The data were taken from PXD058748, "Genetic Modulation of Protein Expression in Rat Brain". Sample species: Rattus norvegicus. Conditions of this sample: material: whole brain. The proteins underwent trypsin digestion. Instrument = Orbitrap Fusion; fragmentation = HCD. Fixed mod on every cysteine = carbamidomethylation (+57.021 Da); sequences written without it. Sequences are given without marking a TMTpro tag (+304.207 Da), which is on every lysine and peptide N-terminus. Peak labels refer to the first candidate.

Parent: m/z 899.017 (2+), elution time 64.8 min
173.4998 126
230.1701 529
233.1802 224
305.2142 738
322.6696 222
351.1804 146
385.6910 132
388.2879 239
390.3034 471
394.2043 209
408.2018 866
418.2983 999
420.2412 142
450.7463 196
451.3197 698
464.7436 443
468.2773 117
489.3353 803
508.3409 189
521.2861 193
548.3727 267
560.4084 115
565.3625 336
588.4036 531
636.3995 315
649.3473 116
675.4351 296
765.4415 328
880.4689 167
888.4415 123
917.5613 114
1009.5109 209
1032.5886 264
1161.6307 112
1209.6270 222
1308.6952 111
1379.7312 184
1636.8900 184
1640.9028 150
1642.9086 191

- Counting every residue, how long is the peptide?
  It has 11 residues.

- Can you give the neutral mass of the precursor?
  1796.019 Da [(m/z − 1.00728) × 2].

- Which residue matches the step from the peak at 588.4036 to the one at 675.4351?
  A gap of 87.0315 fits serine (S), residue mass 87.0320.

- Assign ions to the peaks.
  y1 451.32
y2 565.36
y3 636.40
y4 765.44
y5 880.47
y6 1009.51
y8 1209.63
y9 1308.70
y10 1379.73
b1 418.30
b2 489.34
b3 588.40
b4 675.44
b6 917.56
b7 1032.59
b8 1161.63
a1 390.30
a3 560.41
whole tag 305.21

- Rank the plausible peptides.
  IAVSIEDEANK, probability 0.99

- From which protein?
  Family with sequence similarity 120 member A (Fam120a, D4AB03), residues 581 to 591 (shared; other genes: 1).

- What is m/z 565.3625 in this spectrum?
  m/z 565.3625 represents y2, namely the last 2 residues (NK), charge 1+.

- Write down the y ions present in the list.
  y1, y2, y3, y4, y5, y6, y8, y9 and y10.